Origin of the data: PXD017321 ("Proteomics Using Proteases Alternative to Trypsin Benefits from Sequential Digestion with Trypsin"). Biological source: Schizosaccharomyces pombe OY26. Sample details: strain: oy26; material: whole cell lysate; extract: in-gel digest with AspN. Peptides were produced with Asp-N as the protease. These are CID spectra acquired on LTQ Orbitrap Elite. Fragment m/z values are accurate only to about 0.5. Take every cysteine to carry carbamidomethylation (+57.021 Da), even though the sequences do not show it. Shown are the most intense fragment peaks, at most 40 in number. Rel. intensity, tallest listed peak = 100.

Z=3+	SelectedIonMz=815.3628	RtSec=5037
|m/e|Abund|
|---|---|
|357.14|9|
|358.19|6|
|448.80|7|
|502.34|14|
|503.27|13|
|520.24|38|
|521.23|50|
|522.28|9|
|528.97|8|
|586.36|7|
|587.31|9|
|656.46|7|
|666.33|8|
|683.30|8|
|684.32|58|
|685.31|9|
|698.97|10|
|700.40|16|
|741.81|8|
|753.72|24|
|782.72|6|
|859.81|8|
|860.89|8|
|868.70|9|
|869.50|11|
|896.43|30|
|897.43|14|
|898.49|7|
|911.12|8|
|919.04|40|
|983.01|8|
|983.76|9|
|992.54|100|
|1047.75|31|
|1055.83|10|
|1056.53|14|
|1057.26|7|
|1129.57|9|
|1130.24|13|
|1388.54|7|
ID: DAFQFVEEHGEVCPANWHKGS [90%]
Mods: only the fixed ones
Chemical formula: C108H150N30O34S
Monoisotopic mass: 2443.0651 Da
Backbone bonds with an ion: 5 of 20
Species: Schizosaccharomyces pombe
Annotation:
448.80  y8^2
528.97  y9^2
753.72  y19^3
859.81  y15-18^2
868.70  y15^2
896.43  y8
897.43  y8 isotope
983.01  y17-18^2
1055.83  y18^2
1056.53  y9
1129.57  y19^2
1388.54  b12